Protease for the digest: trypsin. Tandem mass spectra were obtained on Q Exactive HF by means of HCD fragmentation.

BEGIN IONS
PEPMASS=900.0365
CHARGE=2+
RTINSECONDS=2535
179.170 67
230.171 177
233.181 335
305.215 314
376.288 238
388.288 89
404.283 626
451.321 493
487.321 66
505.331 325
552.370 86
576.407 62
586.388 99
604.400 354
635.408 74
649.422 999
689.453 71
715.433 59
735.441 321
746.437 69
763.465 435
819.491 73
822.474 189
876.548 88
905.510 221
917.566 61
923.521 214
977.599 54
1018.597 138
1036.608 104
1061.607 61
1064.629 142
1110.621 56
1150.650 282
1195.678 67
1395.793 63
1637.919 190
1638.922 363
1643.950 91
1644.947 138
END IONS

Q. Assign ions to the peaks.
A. whole tag (305.215) | a1 (376.288) | b1 (404.283) | y1 (451.321) | b2-H2O (487.321) | b2 (505.331) | y2 (552.370) | a3 (576.407) | b3-H2O (586.388) | b3 (604.400) | y3 (649.422) | b4 (735.441) | y4-NH3 (746.437) | y4 (763.465) | b5 (822.474) | y5 (876.548) | b6-H2O (905.510) | b6 (923.521) | y6 (977.599) | b7-H2O (1018.597) | b7 (1036.608) | y7 (1064.629) | b8 (1150.650) | y8 (1195.678) | y10 (1395.793)

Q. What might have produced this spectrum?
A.
1. (tmtpro)-VTVMSTINPTK(tmtpro) [99%]

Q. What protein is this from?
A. Serine/threonine-protein kinase PRP4 homolog (PRP4K, Q13523), residues 943 to 953.

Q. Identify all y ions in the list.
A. y1, y2, y3, y4, y5, y6, y7, y8 and y10.

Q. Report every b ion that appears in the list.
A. b1, b2, b3, b4, b5, b6, b7 and b8.